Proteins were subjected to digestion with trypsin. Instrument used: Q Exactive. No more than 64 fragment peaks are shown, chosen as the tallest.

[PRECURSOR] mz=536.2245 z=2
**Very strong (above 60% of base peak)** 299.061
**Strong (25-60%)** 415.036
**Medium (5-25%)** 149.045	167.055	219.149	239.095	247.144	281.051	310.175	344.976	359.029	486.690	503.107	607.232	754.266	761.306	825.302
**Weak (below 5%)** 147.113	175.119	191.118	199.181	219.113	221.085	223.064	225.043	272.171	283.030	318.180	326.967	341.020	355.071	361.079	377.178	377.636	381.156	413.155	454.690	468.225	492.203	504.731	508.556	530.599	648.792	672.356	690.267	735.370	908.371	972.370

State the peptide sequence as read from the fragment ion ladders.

A neutral mass of 1070.434 Da follows from the precursor at m/z 536.2245 with charge 2+.

y series, read from the C-terminus, starting from water plus a proton (19.018):
y1 175.119: +156.101 = R
y3 377.178: +202.059 = a gap that could be A + M, or C + V, or D + S
y4 492.203: +115.025 = D
y5 607.232: +115.029 = D
y6 754.266: +147.034 = M(+15.99)
y7 825.302: +71.036 = A
y8 972.370: +147.068 = F
From the final y ion to the full peptide (MH+): 99.07 = V

b ions read from the N-terminal end; the starting point is a proton (1.007):
b2 247.144: +246.137 = a gap that could be F + V
b3 318.180: +71.036 = A

From these steps alone: VFAM(ox)DD[gap 202.059]R.

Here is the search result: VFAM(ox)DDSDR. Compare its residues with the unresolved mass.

202.059 Da is SD, whose residues add up to 202.059.
Its calculated mass is 1070.434 Da, and the precursor gives 1070.434.

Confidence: 99%
Peak identities: 825.302: y7; 761.306: y7-64; 219.149: a2; 607.232: y5; 754.266: y6; 247.144: b2; 486.690: y8^2+; 972.370: y8; 377.178: y3; 413.155: y7^2+; 690.267: y6-64; 492.203: y4; 175.119: y1; 381.156: y7-64^2+; 454.690: y8-64^2+; 377.636: y6^2+; 908.371: y8-64; 318.180: b3